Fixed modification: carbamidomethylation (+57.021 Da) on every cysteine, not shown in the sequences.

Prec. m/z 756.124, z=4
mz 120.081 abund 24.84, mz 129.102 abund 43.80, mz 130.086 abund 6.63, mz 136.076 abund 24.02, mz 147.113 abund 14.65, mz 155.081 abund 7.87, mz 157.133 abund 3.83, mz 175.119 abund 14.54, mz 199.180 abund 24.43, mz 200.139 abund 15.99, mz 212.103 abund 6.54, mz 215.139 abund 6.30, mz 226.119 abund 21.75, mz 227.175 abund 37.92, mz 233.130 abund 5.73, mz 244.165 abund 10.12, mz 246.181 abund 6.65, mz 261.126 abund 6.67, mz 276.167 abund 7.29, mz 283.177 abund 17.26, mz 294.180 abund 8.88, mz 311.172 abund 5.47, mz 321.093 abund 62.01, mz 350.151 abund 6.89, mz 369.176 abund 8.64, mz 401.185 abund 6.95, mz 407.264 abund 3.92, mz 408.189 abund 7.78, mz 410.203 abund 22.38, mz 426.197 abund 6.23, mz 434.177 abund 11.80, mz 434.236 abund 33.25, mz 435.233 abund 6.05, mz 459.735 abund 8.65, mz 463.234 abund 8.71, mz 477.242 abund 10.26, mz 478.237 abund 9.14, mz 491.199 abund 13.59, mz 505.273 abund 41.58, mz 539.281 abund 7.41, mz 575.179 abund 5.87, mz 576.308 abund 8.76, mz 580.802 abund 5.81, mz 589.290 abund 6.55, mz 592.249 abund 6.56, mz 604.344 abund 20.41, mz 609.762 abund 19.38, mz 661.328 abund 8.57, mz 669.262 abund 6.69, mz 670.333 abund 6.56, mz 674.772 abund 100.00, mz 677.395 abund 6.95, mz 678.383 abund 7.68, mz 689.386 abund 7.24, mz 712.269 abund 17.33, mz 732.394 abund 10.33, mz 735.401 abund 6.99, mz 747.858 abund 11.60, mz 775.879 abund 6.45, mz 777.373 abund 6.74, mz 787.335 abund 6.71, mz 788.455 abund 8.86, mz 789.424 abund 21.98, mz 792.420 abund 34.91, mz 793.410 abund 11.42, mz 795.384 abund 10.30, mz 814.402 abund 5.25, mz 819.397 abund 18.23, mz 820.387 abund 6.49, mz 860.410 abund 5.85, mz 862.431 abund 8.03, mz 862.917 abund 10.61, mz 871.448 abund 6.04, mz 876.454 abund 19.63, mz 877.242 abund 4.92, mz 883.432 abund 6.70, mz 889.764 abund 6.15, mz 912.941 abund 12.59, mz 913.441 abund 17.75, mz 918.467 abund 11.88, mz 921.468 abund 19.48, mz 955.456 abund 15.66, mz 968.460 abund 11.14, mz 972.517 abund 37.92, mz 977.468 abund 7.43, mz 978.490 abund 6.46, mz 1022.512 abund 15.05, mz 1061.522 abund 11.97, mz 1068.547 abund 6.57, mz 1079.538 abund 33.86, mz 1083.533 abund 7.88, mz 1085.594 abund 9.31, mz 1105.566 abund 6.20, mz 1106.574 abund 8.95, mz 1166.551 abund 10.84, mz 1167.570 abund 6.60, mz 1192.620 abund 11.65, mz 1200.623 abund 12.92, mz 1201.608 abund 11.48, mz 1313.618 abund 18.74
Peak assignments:
175.119 y1 +R
913.441 y7
862.431 y15^2+
912.941 y16^2+ +T
955.456 b8
478.237 b8^2+
1068.547 b9 +L
968.460 y17-NH3^2+
661.328 b6-NH3
876.454 b16-NH3^2+
977.468 b18-NH3^2+
136.076 imm. Y
Proposed sequence: HLGQIENYLQTSSLLASDHHLTEEER picked at isotope +1 (60%)

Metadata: The sample derives from Homo sapiens. Cleaved with trypsin. The spectra were recorded with HCD fragmentation.